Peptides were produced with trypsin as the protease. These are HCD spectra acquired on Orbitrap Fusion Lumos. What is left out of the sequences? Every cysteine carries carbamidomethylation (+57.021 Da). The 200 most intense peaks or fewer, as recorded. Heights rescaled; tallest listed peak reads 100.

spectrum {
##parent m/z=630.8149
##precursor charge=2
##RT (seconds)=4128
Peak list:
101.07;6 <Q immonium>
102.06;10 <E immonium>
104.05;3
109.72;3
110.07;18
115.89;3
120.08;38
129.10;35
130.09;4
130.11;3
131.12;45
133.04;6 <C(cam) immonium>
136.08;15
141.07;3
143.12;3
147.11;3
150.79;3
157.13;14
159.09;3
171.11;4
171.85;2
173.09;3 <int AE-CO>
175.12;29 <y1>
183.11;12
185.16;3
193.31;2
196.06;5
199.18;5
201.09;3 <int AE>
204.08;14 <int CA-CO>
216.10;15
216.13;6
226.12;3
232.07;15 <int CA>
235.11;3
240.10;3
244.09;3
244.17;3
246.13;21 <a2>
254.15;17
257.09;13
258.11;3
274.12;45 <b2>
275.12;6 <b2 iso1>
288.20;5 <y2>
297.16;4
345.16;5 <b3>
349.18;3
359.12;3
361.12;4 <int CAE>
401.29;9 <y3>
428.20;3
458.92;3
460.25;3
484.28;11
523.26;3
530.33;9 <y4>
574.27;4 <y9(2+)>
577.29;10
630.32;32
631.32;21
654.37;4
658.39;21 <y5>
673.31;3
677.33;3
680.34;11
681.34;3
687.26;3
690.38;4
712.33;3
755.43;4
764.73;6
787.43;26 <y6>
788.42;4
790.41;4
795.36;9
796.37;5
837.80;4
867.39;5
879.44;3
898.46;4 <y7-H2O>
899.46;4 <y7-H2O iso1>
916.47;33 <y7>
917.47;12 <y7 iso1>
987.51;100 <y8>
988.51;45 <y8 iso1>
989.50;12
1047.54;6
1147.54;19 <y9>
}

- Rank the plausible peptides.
  LCAEEQELLR (0.99)

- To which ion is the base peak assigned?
  The signal at m/z 987.51 corresponds to y8, namely the last 8 residues (AEEQELLR), charge 1+.

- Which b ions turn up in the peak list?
  b2 and b3.

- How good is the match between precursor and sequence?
  Referenced to the computed m/z of 630.8163, the error is -2.2 ppm.